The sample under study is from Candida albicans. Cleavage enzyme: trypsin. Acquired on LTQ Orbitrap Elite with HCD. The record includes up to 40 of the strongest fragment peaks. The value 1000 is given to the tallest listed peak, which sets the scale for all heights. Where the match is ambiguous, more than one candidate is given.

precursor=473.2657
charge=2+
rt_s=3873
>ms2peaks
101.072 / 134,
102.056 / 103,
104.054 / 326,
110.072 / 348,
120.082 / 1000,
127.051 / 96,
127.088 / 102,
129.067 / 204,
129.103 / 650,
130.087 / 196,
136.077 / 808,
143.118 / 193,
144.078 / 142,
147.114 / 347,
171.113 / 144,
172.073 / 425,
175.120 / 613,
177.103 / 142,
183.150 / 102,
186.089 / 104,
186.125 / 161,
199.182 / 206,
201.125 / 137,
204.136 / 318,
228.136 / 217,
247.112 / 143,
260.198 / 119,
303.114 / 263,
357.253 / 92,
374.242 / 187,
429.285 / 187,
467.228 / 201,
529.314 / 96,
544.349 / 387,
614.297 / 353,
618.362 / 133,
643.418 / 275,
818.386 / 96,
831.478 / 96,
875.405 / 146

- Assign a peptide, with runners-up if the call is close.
    NGMVGLGIGK - 99%

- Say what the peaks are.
  y1+ at 147.114, y2+ at 204.136, y4+ at 374.242, y6+ at 544.349, y7+ at 643.418, y9+ at 831.478, b2+ at 172.073, b3+ at 303.114, y1-H2O+ at 129.103, y1-NH3+ at 130.087, y2-H2O+ at 186.125, a2+ at 144.078, internal GLG at 228.136, M immonium at 104.054
Likely also present: AGGFFYER [z=2] - b2+ at 129.067, y1+ at 175.120, b3+ at 186.089, y3+ at 467.228, y4+ at 614.297, y6+ at 818.386, y7+ at 875.405